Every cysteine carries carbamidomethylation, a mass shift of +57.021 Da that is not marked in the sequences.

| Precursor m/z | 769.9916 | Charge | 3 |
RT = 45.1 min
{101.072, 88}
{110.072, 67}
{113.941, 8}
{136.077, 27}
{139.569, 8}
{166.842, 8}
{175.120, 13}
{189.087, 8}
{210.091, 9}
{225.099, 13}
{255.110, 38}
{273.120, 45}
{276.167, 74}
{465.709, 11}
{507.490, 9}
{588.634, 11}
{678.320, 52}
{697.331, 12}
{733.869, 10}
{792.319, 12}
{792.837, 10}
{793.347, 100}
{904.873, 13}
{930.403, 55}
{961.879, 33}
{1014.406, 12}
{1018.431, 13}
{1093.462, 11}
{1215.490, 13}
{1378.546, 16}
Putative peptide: GSQIDSHSSN(deam)SNYHDSWETR
Probability correct: 80%
Competing matches: GSQIDSHSSNSN(deam)YHDSWETR 20%
Protein match: Zinc finger CCCH domain-containing protein 13 (ZC3H13, Q5T200) | Protein's organism: Homo sapiens | Precursor neutral mass: 2306.953 Da
Marked peaks for the first candidate:
101.072  Imm-Q
110.072  Imm-H
136.077  Imm-Y
175.120  y_1
225.099  internal SH
255.110  b_3-H2O
273.120  b_3
276.167  y_2
465.709  y_7 2+
678.320  y_5
792.319  y_13 2+
793.347  y_6
930.403  y_7
961.879  y_16 2+
1014.406  b_10
1018.431  y_17 2+
1093.462  y_8
1215.490  b_12
1378.546  b_13

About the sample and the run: The biological material was derived from Homo sapiens. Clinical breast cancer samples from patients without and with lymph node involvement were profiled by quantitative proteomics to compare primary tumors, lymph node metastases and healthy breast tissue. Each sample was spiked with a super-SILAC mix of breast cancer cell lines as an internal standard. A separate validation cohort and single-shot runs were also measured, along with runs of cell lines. Recorded for this sample: material: cell line. Protein cleavage by trypsin. Fragmented using HCD.